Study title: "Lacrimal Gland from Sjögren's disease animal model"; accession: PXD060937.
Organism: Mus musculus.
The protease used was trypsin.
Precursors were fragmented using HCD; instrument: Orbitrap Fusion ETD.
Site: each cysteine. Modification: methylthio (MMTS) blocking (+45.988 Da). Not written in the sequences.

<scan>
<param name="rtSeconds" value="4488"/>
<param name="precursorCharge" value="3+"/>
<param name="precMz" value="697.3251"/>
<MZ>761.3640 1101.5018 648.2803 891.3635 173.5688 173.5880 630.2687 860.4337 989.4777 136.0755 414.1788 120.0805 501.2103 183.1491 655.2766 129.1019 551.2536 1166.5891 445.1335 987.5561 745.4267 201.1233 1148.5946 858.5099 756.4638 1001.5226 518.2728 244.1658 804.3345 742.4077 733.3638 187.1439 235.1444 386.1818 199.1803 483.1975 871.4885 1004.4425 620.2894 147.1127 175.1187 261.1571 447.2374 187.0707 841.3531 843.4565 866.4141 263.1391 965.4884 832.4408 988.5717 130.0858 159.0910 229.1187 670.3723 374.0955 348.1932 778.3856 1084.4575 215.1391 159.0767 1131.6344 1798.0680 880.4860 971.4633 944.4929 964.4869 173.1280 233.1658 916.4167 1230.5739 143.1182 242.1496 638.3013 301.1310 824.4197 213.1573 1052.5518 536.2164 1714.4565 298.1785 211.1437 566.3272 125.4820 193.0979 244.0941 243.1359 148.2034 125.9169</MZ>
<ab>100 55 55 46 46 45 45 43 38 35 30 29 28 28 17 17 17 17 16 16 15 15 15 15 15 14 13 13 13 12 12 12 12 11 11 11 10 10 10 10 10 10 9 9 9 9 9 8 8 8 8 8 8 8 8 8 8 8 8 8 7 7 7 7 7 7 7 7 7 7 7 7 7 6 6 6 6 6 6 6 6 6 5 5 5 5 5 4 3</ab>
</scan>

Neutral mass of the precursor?
2088.953 Da, where the mass equals 3 times (m/z − 1.00728).

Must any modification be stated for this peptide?
Yes. Modification list: acetylation on the N-terminus.

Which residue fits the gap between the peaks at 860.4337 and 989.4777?
With a residue mass of 129.0426, glutamate (E) matches the gap of 129.0440.

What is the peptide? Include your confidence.
1) [Acetyl]-AYHSFLVEPISCHAWNK: 0.99

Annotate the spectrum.
147.1127 is y1 | 261.1571 is y2 | 447.2374 is y3 | 518.2728 is y4 | 804.3345 is y6 | 891.3635 is y7 | 1004.4425 is y8 | 1101.5018 is y9 | 551.2536 is y9(2+) | 414.1788 is b3 | 501.2103 is b4 | 648.2803 is b5 | 761.3640 is b6 | 860.4337 is b7 | 989.4777 is b8 | 129.1019 is y1-H2O | 130.0858 is y1-NH3 | 638.3013 is y5-NH3 | 483.1975 is b4-H2O | 630.2687 is b5-H2O | 971.4633 is b8-H2O | 386.1818 is a3 | 620.2894 is a5 | 832.4408 is a7 | 173.1280 is internal IS-CO | 183.1491 is internal PI-CO | 201.1233 is internal IS | 211.1437 is internal PI | 229.1187 is internal VE | 298.1785 is internal PIS | 301.1310 is internal YH | 348.1932 is internal SFL | 374.0955 is internal SCH | 445.1335 is internal SCHA | 120.0805 is imm F | 136.0755 is imm Y | 159.0910 is imm W

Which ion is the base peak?
m/z: 761.3640 | Ion: b6 | Description: the first 6 residues (AYHSFL), charge 1+

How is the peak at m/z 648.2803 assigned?
m/z: 648.2803 | Ion: b5 | Description: the first 5 residues (AYHSF), charge 1+

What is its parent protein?
Actin-related protein 2/3 complex subunit 1B (Arpc1b, Q9WV32), residues 2 to 18; the same sequence is also encoded elsewhere (other genes: 1).